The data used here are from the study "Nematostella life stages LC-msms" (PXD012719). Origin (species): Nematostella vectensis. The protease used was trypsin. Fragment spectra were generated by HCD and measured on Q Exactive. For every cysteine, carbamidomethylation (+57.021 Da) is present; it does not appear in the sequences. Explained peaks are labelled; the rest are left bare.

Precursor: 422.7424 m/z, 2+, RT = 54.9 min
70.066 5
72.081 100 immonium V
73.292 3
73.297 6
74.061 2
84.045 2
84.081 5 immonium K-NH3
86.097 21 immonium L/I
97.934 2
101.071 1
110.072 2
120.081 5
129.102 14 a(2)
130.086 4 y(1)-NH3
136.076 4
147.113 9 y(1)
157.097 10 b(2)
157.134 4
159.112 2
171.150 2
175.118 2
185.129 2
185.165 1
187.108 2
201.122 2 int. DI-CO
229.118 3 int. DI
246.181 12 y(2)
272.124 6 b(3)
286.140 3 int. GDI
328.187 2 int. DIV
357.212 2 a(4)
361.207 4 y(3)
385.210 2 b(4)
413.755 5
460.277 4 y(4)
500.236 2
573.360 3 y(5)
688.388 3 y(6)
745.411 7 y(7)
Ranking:
* VGDIVDVK [confident, 99%]
Molecular formula: C37H65N9O13; Calculated monoisotopic mass: 843.4702 Da; Precursor error: +0.1 ppm; Share of listed intensity explained: 79%; Precursor neutral mass: 843.470 Da